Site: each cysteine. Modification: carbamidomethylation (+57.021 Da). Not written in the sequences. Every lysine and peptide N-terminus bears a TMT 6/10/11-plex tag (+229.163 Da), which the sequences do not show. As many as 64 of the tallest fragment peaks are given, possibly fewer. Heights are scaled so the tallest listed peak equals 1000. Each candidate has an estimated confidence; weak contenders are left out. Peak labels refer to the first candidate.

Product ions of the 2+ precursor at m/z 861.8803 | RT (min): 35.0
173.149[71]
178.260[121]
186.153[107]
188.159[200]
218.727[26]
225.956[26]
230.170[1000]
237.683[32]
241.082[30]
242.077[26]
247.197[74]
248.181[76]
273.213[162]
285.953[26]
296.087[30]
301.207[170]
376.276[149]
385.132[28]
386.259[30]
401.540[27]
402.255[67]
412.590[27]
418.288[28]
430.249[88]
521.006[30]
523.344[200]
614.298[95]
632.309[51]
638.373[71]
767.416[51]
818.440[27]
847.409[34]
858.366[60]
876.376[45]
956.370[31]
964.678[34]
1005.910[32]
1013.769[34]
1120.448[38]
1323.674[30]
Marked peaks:
* 230.170 = intact tag
* 273.213 = a1
* 301.207 = b1
* 376.276 = y1
* 402.255 = a2
* 430.249 = b2
* 523.344 = y2
* 614.298 = b4-H3PO4
* 638.373 = y3
* 767.416 = y4
* 858.366 = b6-H3PO4
Interpretation: AES[+79.9663]DEDEDFK
Estimated confidence: 99%
PTMs: phosphorylation on S3
Formula: C64[13C]8H110N13[15N]2O31P
Matched intensity: 61%
Cleavages seen: 6 of 9
Taxon: Homo sapiens
Peptide ends: one end was not made by the enzyme

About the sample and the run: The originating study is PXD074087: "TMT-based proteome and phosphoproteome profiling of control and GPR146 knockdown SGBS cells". This sample is of Homo sapiens origin. Urea lysis, TCEP/chloroacetamide, Lys-C/trypsin digestion, HLB desalting; TiO2 phosphopeptide enrichment; TMT6plex labelling, pooling, high-pH RP fractionation; nLC1000 with 50 cm EasySpray C18, 70 min gradient, Orbitrap Fusion Lumos DDA positive mode, HCD. Recorded for this sample: strain: SGBS; material: preadipocyte cells; extract: TiO2-enriched phosphopeptides; multiplexed conditions: control and GPR146 knockdown, 3 replicates each. The digestion used trypsin. Mass spectrometer: Orbitrap Fusion Lumos. Fragmentation method: HCD.